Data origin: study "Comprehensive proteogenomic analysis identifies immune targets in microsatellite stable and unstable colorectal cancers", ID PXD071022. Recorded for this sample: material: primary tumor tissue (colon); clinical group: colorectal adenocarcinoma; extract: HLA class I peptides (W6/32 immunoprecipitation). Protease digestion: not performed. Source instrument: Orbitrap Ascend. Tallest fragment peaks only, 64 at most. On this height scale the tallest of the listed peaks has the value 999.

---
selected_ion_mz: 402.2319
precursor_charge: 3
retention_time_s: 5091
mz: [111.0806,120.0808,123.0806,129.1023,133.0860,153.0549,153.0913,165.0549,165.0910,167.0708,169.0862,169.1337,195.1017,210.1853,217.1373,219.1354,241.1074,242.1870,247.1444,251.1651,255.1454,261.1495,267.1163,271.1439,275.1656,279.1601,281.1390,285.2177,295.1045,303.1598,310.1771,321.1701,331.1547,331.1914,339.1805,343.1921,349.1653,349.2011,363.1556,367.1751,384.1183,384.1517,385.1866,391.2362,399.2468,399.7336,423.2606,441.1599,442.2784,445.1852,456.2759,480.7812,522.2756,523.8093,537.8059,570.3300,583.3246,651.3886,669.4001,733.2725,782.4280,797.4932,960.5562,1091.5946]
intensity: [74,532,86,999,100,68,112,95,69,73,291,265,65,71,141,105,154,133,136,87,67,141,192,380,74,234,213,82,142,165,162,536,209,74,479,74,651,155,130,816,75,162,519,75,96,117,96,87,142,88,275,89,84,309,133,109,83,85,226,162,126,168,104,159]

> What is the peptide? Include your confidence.
IMYKVFLKY (prob. 99%)

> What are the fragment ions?
ion	m/z
immonium F	120.0808
a2	217.1373
y2	310.1771
y6^2+	399.2468
y3	423.2606
y7^2+	480.7812
y4	570.3300
y5	669.4001
b6	782.4280
y6	797.4932
y7	960.5562
y8	1091.5946